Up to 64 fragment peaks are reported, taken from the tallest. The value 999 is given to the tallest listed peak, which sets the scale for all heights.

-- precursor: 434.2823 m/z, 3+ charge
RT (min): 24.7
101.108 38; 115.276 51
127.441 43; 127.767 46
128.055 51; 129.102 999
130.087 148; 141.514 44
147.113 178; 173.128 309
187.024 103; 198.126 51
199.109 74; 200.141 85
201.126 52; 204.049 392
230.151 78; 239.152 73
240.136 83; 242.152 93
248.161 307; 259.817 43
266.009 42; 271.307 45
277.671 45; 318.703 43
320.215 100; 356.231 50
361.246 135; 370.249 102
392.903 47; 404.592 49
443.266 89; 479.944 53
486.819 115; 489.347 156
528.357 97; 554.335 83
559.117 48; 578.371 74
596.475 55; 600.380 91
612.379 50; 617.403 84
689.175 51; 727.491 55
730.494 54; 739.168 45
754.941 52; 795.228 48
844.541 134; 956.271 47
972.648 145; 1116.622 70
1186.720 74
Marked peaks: 147.113 y1+ +K | 248.161 y2+ +T | 361.246 y3+ +I | 489.347 y4+ +K | 617.403 y5+ +Q | 730.494 y6+ +I | 844.541 y7+ +N | 972.648 y8+ +K | 486.819 y8++ | 129.102 y1-H2O+ | 130.087 y1-NH3+ | 230.151 y2-H2O+ | 600.380 y5-NH3+ | 578.371 y10-NH3++ | 198.126 b2-H2O+ | 199.109 b2-NH3+ | 554.335 b5-NH3+ | 277.671 b5-NH3++ | 101.108 a1+ | 356.231 int. IKN | 370.249 int. IQK | 443.266 int. SIKN
Best match: KSIKNIQKITK (0.99)
PTMs: none
Theoretical neutral mass: 1299.8238 Da
Error: +1.0 ppm
Intensity explained: 56%
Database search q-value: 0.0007
Protein match: ATP synthase F(1) complex subunit gamma, mitochondrial (ATP5F1C, P36542)
Position in protein: 36-46
Organism: Homo sapiens
Observed mass: 1299.825 Da
Stretches of unproven order: K1-I3

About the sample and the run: Source organism: Homo sapiens. Sample details: material: peripheral blood mononuclear cells; clinical group: acute myeloid leukemia; extract: HLA-bound peptides (immunoprecipitation). Measurement was carried out with no protease digestion. The experiment used HCD for fragmentation.